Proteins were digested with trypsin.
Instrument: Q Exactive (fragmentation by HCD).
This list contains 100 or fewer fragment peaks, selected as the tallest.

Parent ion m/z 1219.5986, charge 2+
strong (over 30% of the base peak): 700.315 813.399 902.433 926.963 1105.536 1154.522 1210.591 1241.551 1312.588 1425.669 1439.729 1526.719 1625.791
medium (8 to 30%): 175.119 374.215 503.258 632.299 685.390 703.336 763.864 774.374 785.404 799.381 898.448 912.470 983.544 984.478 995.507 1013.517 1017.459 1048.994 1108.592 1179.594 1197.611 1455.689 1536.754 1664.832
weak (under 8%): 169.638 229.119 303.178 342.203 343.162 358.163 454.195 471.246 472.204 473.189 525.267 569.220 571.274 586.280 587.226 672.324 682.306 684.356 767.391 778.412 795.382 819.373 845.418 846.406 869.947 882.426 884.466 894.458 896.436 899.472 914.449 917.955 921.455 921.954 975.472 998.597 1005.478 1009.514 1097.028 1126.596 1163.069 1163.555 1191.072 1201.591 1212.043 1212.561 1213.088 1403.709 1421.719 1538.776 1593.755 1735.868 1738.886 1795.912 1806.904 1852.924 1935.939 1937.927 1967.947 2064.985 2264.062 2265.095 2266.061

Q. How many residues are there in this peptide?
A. The peptide is 24 residues long.

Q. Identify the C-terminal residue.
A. Arginine [R].

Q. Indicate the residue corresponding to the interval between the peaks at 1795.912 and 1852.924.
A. The separation is 57.012, consistent with glycine (G) at residue mass 57.021.

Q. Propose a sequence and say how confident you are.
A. IDIEDGGIVTIASHDGAAAEEAQR 99%

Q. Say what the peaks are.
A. y1 at 175.119 | b2 at 229.119 | y2 at 303.178 | b3 at 342.203 | internal DGGI at 343.162 | internal DIE at 358.163 | y3 at 374.215 | b4 at 471.246 | internal DIED at 473.189 | y4 at 503.258 | b5 at 586.280 | y5 at 632.299 | a7 at 672.324 | b7-H2O at 682.306 | b7 at 700.315 | y6 at 703.336 | y15^2 at 763.864 | y7 at 774.374 | a8 at 785.404 | b8-H2O at 795.382 | b8 at 813.399 | y8 at 845.418 | y17^2 at 869.947 | b9-H2O at 894.458 | y18^2 at 898.448 | y9 at 902.433 | b9 at 912.470 | y19-H2O^2 at 917.955 | y19^2 at 926.963 | y20-H2O^2 at 975.472 | y20^2 at 984.478 | b10-H2O at 995.507 | b10 at 1013.517 | y10 at 1017.459 | y21^2 at 1048.994 | y22-NH3^2 at 1097.028 | y22^2 at 1105.536 | b11-H2O at 1108.592 | b11 at 1126.596 | y11 at 1154.522 | prec-H2O^2 at 1210.591 | y12 at 1241.551 | y13 at 1312.588 | b14-H2O at 1403.709 | b14 at 1421.719 | y14 at 1425.669 | y15 at 1526.719 | b15 at 1536.754 | y16 at 1625.791 | b17 at 1664.832 | b18 at 1735.868 | y17 at 1738.886 | y18 at 1795.912 | b19 at 1806.904 | y19 at 1852.924 | b20 at 1935.939 | y20 at 1967.947 | b21 at 2064.985 | b23 at 2264.062

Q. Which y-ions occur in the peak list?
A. y1, y2, y3, y4, y5, y6, y7, y8, y9, y10, y11, y12, y13, y14, y15, y16, y17, y18, y19, y20, y21 and y22.